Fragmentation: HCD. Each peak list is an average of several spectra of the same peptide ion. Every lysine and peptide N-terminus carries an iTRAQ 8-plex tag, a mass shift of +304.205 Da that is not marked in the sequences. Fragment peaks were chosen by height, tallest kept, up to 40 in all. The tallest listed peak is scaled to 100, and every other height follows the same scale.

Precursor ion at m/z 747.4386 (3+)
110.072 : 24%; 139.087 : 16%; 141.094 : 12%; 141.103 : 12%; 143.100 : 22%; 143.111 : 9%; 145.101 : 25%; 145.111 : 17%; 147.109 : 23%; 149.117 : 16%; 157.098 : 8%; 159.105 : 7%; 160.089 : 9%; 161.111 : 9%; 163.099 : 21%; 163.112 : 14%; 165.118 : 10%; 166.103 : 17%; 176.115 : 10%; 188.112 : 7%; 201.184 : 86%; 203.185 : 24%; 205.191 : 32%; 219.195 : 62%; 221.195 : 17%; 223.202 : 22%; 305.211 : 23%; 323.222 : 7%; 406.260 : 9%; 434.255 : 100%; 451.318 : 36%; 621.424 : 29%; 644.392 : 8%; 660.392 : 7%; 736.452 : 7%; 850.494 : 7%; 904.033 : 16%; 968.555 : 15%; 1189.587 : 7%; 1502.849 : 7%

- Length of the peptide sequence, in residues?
  It has 12 residues.

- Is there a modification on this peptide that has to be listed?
  Yes, the peptide is modified: deamidation on N9.

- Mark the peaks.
  whole tag 305.21
a1 406.26
b1 434.26
y1 451.32
y3 621.42
b3 644.39
b6^2 660.39
y4 736.45
y5 850.49
y11^2 904.03

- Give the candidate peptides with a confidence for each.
  1. EPIKNEANN[Deamidated]GLK: very high, 99%

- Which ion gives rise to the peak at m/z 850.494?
  The ion observed at m/z 850.494 is y5. It represents the last 5 residues (NNGLK), charge 1+.

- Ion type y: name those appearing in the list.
  y1, y3, y4, y5 and y11.

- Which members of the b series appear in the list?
  b1, b3 and b6.

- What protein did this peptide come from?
  Peptidyl-prolyl cis-trans isomerase B (ppiB, P23869), residues 66 to 77.